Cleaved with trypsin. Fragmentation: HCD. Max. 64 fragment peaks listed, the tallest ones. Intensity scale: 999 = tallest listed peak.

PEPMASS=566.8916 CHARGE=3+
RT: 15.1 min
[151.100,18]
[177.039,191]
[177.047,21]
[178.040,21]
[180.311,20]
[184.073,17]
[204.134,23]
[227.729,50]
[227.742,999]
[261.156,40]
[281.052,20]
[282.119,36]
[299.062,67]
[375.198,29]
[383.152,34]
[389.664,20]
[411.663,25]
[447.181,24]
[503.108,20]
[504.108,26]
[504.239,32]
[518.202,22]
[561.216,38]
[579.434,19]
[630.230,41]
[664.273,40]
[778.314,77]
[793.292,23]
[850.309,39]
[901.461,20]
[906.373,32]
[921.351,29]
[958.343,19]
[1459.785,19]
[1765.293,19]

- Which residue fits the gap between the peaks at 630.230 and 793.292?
  Gap 163.062: tyrosine (Y), residue mass 163.063.

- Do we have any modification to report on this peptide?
  Yes, it has carbamidomethylation on C4 and carbamidomethylation on C11.

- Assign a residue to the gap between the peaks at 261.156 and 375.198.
  The distance between the peaks is 114.042, which fits the residue mass of asparagine (N), 114.043.

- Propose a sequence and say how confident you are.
  1. SGHC(cam)TSYGANC(cam)ENGGK (confidence 0.99)

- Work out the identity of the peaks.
  204.134 -> y2; 261.156 -> y3; 375.198 -> y4; 504.239 -> y5; 664.273 -> y6; 778.314 -> y7; 389.664 -> y7^2; 906.373 -> y9; 282.119 -> b3; 630.230 -> b6; 793.292 -> b7; 850.309 -> b8; 921.351 -> b9; 518.202 -> b10^2; 561.216 -> prec-NH3^3

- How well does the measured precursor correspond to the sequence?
  The error is +0.4 ppm, given a calculated m/z of 566.8913.

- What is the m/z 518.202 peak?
  m/z 518.202, ion b10^2, the first 10 residues (SGHCTSYGAN), charge 2+.